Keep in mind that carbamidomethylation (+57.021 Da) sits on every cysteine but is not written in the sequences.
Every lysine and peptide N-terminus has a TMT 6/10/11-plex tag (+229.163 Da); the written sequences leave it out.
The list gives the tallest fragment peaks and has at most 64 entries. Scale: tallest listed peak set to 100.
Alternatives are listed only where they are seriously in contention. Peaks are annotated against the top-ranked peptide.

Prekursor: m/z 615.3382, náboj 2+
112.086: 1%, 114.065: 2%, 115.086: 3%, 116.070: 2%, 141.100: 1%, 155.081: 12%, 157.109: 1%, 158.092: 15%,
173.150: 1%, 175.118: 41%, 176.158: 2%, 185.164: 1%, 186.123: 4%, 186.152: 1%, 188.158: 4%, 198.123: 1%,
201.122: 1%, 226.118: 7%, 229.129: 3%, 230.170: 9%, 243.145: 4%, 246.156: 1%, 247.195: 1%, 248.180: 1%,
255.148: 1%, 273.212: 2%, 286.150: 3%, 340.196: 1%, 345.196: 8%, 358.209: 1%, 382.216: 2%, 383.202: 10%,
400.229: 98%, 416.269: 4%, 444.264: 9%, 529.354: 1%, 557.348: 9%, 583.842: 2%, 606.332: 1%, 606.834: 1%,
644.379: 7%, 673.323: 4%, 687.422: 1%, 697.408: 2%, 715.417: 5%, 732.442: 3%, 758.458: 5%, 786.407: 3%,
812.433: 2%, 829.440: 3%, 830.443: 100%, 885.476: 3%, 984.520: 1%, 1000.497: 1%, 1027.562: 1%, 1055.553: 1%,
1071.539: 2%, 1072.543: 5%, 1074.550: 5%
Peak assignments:
mz,ion
175.118,y(1)
246.156,y(2)
400.229,y(4)
673.323,y(7)
786.407,y(8)
885.476,y(9)
345.196,b(1)
444.264,b(2)
557.348,b(3)
644.379,b(4)
715.417,b(5)
830.443,b(6)
984.520,b(8)
1055.553,b(9)
157.109,y(1)-H2O
158.092,y(1)-NH3
229.129,y(2)-NH3
286.150,y(3)-NH3
382.216,y(4)-H2O
383.202,y(4)-NH3
697.408,b(5)-H2O
812.433,b(6)-H2O
416.269,a(2)
529.354,a(3)
687.422,a(5)
1027.562,a(9)
606.332,precursor-H2O++
155.081,int(PG)
201.122,int(LS)
226.118,int(PGA)
112.086,imm. R-NH3
230.170,cleaved tag
606.834,precursor-H2O++ 13C
Match: DVLSADPGAR
Certainty: 0.99
Mods: only the fixed ones
Chemical formula: C49[13C]4H89N14[15N]O18
Error: +0.3 ppm
Bonds covered: 8 of 9
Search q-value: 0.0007
Stretches of unproven order: P7-G8

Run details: enzyme=trypsin.